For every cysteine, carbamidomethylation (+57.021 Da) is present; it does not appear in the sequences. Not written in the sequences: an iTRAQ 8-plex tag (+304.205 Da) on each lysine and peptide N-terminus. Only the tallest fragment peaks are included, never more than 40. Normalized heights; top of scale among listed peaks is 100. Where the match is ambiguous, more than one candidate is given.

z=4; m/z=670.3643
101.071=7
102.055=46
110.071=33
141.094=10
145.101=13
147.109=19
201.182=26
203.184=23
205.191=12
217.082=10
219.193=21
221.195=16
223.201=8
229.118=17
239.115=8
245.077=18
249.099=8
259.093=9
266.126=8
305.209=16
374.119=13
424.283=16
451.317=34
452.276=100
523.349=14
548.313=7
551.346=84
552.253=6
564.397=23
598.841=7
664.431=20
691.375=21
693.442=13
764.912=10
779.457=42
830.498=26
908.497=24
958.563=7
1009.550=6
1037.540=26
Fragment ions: {"immonium Q": 101.071, "immonium E": 102.055, "immonium H": 110.071, "internal DE-28": 217.082, "internal ID": 229.118, "internal TH": 239.115, "internal DE": 245.077, "internal EE": 259.093, "internal HQ": 266.126, "intact tag": 305.209, "internal DEE": 374.119, "a1": 424.283, "y1": 451.317, "b1": 452.276, "a2": 523.349, "y6(2+)": 548.313, "b2": 551.346, "y2": 564.397, "y7(2+)": 598.841, "b3": 664.431, "y9(2+)": 691.375, "y3": 693.442, "y10(2+)": 764.912, "b4": 779.457, "y4": 830.498, "b5": 908.497, "y5": 958.563, "a6": 1009.550, "b6": 1037.540}
Best match: FVIDEELFGQTHQHELK
How sure: 99%
Mods: only the fixed ones | Formula: C108[13C]14H188N30[15N]2O35 | Theoretical neutral mass: 2677.4325 Da | Precursor error: -1.7 ppm | Matched intensity: 80% | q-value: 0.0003 | Protein: E3 ubiquitin-protein ligase (NEDD4, A0A452F271) | Protein's organism: Capra hircus | Precursor neutral mass: 2677.428 Da

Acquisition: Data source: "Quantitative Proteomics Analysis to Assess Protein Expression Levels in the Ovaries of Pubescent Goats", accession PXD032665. The sample originates from Capra hircus. Digestion enzyme: trypsin. Measured on Q Exactive HF.